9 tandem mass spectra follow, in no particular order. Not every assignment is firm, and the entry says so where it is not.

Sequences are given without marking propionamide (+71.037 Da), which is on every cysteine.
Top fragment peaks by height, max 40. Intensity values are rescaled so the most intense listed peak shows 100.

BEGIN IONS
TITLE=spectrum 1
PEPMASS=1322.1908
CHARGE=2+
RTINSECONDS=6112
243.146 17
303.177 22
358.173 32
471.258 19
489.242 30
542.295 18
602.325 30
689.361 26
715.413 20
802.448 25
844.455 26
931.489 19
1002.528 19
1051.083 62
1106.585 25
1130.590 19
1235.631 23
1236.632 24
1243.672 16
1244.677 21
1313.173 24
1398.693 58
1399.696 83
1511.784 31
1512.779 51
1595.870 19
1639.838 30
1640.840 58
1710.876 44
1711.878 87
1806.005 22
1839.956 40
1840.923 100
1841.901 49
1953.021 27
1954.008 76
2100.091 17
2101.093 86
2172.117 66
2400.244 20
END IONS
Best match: NGQGDAPPTPLPTPVDLELEWVLGK
Reliability: 0.60
Interpreted peaks: y19^2 = 1051.083, y23^2 = 1236.632, parent-H2O^2 = 1313.173, y16 = 1806.005, y14 = 1595.870

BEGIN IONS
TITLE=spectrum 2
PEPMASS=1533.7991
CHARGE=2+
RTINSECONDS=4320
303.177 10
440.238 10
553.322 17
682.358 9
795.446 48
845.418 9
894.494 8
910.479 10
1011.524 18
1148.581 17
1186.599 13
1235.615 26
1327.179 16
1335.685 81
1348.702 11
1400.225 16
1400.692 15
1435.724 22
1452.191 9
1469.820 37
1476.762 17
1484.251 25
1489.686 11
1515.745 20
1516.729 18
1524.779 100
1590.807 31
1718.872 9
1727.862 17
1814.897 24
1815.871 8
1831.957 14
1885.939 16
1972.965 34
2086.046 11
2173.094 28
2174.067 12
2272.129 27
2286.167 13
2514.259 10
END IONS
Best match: VPAEPSSLLSLSASHNQLSHTDLELHQR
Reliability: 0.90
PTMs: none
Organism: Homo sapiens
Stretches of unproven order: A3-E4, P5-L8, Q27-R28
Interpreted peaks: parent-H2O^2 = 1524.779, y24^2 = 1335.685, y6 = 795.446, y17 = 1972.965, b16 = 1590.807, y19 = 2173.094, b22 = 2272.129, y10 = 1235.615, y27^2 = 1484.251, y15 = 1814.897, y26^2 = 1435.724, y8 = 1011.524, b15 = 1476.762, y14 = 1727.862, y4 = 553.322, y9 = 1148.581, y16 = 1885.939, y24-NH3^2 = 1327.179, b18 = 1831.957, y20 = 2286.167, y18 = 2086.046, y11 = 1348.702, y3 = 440.238, b24 = 2514.259, y2 = 303.177, y7 = 910.479, y5 = 682.358, b17 = 1718.872, b9 = 894.494

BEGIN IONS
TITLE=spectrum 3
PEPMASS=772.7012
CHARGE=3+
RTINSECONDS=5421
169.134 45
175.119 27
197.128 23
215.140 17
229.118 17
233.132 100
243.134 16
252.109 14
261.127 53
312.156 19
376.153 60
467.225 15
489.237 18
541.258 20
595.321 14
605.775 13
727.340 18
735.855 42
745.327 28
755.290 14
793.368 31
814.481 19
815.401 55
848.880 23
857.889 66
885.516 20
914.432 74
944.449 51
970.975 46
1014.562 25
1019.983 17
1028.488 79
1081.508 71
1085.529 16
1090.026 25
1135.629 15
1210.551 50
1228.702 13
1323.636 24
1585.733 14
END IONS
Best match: M(ox)LDLLEDFLEHEGYKYER
Reliability: 0.99
PTMs: oxidation on M1
Organism: Homo sapiens
Stretches of unproven order: M1-L2, G13-Y14, Y16-E17
Interpreted peaks: a2 = 233.132, y16^2 = 1028.488, y14^2 = 914.432, y8 = 1081.508, y13^2 = 857.889, b3 = 376.153, y6 = 815.401, b2 = 261.127, y7 = 944.449, y9 = 1210.551, y15^2 = 970.975, y11^2 = 735.855, y12^2 = 793.368, y1 = 175.119, y10 = 1323.636, y13-H2O^2 = 848.880, b2-CH4SO = 197.128, y8^2 = 541.258, b3-CH4SO = 312.156, b4 = 489.237, y11-NH3^2 = 727.340, internal LE-CO = 215.140, internal LD = 229.118, y16-NH3^2 = 1019.983, internal LE = 243.134, y3 = 467.225, y12 = 1585.733, y4 = 595.321, y9^2 = 605.775

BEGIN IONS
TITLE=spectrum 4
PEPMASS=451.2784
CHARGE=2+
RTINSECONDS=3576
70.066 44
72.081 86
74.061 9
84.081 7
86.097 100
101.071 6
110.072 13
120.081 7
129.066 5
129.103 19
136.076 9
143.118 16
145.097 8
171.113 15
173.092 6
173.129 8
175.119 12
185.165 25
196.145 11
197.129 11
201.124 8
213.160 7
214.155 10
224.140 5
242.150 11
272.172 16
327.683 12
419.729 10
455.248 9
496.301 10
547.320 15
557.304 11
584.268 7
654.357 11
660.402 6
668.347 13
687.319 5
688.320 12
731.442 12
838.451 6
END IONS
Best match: VAAISLATR
Reliability: 0.99
PTMs: none
Organism: Homo sapiens
Stretches of unproven order: V1-A2, S5-T8
Interpreted peaks: L/I immonium = 86.097, V immonium = 72.081, a2 = 143.118, b2 = 171.113, y5 = 547.320, y1 = 175.119, y7 = 731.442, b3 = 242.150, a3 = 214.155, T immonium = 74.061, internal AT-CO = 145.097, internal IS-CO = 173.129, internal IS = 201.124, y6 = 660.402, internal AT = 173.092, b3-H2O = 224.140

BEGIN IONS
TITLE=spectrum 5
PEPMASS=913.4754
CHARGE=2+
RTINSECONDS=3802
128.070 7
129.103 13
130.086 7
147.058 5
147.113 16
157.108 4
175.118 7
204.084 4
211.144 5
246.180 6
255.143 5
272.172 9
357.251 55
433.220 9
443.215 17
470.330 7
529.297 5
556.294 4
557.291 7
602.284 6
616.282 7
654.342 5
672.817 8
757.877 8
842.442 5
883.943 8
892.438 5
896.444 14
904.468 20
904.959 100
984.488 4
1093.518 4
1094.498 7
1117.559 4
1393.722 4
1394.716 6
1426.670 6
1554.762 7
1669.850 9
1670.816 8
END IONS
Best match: RFELYFQGPSSNKPR
Reliability: 0.99
PTMs: none
Organism: Homo sapiens
Stretches of unproven order: F2-E3, L4-Y5, F6-Q7, G8-N12
Interpreted peaks: parent-NH3^2 = 904.959, parent-H2O^2 = 904.468, y2 = 272.172, y14 = 1669.850, b3 = 433.220, b13 = 1554.762, y1 = 175.118, y12 iso1 = 1394.716, b12 = 1426.670, y8 = 842.442, y2-NH3 = 255.143, y12 = 1393.722, y1-H2O = 157.108, b7 = 984.488, y10 = 1117.559

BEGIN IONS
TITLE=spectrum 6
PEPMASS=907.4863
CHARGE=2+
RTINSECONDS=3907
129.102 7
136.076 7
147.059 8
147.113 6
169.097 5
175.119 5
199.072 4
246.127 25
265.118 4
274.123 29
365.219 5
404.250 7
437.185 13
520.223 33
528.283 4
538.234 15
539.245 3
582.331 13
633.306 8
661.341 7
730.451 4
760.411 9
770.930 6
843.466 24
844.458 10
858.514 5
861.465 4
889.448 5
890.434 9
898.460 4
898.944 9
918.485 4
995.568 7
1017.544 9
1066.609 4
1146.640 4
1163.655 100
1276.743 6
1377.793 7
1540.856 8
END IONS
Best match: CVYTIPAHQNLVTGVK
Reliability: 0.99
PTMs: only the fixed ones
Organism: Homo sapiens
Stretches of unproven order: C1-V2, N10-V12, T13-V15
Interpreted peaks: y11 = 1163.655, b4-H2O = 520.223, b2 = 274.123, a2 = 246.127, b4 = 538.234, y11^2 = 582.331, b3 = 437.185, y14 = 1540.856, b5-H2O = 633.306, a1 = 147.059, internal PAHQNL = 661.341, Y immonium = 136.076, y1-H2O = 129.102, y13 = 1377.793, y4 = 404.250, y9 = 995.568, y12 = 1276.743, y1 = 147.113, y14^2 = 770.930, y8 = 858.514, internal PA = 169.097, y11-NH3 = 1146.640, internal YT = 265.118, y7 = 730.451, y10 = 1066.609

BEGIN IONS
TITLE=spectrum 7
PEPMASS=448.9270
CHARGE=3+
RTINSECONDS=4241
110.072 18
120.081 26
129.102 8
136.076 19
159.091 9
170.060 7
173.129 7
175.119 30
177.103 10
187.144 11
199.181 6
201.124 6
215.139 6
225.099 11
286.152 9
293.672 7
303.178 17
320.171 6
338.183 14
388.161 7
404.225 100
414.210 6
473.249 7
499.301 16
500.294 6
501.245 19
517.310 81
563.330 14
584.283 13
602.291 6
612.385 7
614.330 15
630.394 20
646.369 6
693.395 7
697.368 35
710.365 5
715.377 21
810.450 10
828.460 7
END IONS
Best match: LSHYLTLLTQR
Reliability: 0.99
PTMs: none
Organism: Homo sapiens
Stretches of unproven order: L1-S2
Interpreted peaks: y3 = 404.225, y4 = 517.310, b6-H2O = 697.368, y1 = 175.119, b6 = 715.377, y5 = 630.394, b4 = 501.245, Y immonium = 136.076, H immonium = 110.072, y2 = 303.178, y4-H2O = 499.301, b5 = 614.330, b3 = 338.183, internal SH = 225.099, internal LT-CO = 187.144, b7-H2O = 810.450, y2-NH3 = 286.152, internal SHY = 388.161, a4 = 473.249, a2 = 173.129, b7 = 828.460, y5-H2O = 612.385, b3-H2O = 320.171, b2 = 201.124, internal LT = 215.139

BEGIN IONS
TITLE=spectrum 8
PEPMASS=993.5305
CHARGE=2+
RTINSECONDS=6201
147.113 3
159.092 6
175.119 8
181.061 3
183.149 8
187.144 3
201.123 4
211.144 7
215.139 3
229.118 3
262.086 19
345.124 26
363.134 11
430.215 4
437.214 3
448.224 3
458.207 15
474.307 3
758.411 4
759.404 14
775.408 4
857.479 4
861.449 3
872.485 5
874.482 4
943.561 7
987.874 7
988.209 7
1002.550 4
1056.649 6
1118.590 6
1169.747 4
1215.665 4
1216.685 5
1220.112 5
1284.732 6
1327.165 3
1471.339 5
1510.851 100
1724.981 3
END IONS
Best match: NM(ox)TIPEDILGEIAVSIVR
Reliability: 0.99
PTMs: oxidation on M2
Organism: Homo sapiens
Stretches of unproven order: N1-M2, P5-I8, G10-V14, S15-V17
Interpreted peaks: y14 = 1510.851, b3-H2O = 345.124, b2 = 262.086, b4-H2O = 458.207, b3 = 363.134, internal IP-CO = 183.149, y1 = 175.119, y9 = 943.561, internal IP = 211.144, y10 = 1056.649, internal SI = 201.123, internal TI-CO = 187.144, y16 = 1724.981, internal TI = 215.139, y4 = 474.307, internal DI = 229.118

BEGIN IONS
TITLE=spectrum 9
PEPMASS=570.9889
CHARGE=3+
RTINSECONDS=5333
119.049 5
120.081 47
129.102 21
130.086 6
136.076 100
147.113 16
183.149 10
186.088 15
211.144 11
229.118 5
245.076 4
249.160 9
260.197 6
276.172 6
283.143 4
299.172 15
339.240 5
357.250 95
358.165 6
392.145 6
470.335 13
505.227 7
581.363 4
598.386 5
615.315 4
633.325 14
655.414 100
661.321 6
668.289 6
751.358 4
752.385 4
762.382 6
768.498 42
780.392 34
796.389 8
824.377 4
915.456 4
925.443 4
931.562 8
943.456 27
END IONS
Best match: FKLDEFYIGQIPLK
Reliability: 0.99
PTMs: none
Organism: Homo sapiens
Stretches of unproven order: F1-K2, L3-E5, G9-Q10
Interpreted peaks: Y immonium = 136.076, y6 = 655.414, y3 = 357.250, F immonium = 120.081, y7 = 768.498, b6 = 780.392, b7 = 943.456, y1-H2O = 129.102, y1 = 147.113, internal GQ = 186.088, internal IGQ = 299.172, b5 = 633.325, y4 = 470.335, internal IP = 211.144, internal IP-CO = 183.149, y8 = 931.562, internal LDEF = 505.227, b2 = 276.172, internal DEF = 392.145, y1-NH3 = 130.086, b6-H2O = 762.382, y2 = 260.197, y3-H2O = 339.240, internal LD = 229.118, a7 = 915.456, y5-NH3 = 581.363, b5-H2O = 615.315, b7-H2O = 925.443, internal DE = 245.076

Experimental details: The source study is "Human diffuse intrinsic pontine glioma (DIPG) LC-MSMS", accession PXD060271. In terms of species, the sample is from Homo sapiens. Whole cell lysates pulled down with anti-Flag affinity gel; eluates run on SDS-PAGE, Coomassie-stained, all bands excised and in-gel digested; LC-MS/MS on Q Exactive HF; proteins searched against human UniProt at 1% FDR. Protease for the digest: trypsin. MS instrument: Q Exactive HF | fragmentation: HCD.